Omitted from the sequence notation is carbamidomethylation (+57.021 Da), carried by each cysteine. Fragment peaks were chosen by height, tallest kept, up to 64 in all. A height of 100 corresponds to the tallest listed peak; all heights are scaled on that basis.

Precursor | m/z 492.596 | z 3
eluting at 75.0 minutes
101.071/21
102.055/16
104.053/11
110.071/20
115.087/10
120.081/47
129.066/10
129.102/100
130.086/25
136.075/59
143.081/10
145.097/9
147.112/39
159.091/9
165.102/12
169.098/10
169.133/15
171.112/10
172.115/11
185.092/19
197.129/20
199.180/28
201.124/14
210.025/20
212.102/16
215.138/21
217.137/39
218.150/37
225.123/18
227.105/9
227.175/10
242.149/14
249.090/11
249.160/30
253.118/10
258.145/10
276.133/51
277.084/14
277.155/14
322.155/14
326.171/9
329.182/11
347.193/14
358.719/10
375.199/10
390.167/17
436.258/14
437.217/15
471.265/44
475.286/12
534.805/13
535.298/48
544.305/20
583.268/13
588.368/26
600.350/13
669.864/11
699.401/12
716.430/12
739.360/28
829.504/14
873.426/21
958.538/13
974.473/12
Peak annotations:
  147.112 y1
  218.150 y2
  347.193 y3
  475.286 y4
  588.368 y5
  716.430 y6
  358.719 y6²⁺
  829.504 y7
  958.538 y8
  600.350 y10²⁺
  277.084 b2
  390.167 b3
  129.102 y1-H2O
  130.086 y1-NH3
  201.124 y2-NH3
  329.182 y3-H2O
  699.401 y6-NH3
  471.265 y8-NH3²⁺
  534.805 y9-H2O²⁺
  535.298 y9-NH3²⁺
  326.171 b3-CH4SO
  583.268 b5-CH4SO
  249.090 a2
  101.071 imm. Q
  102.055 imm. E
  104.053 imm. M
Proposed sequence: M[+15.9949]ELQEIQLKEAK (confidence 50%); or M[+15.9949]EIQEIQLKEAK (confidence 50%)
Neutral mass: 1474.766 Da

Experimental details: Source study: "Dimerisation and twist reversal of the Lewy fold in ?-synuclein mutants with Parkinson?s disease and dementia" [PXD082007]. Sampled organism(s): Homo sapiens. The enzyme used for digestion was trypsin. The fragmentation method was HCD.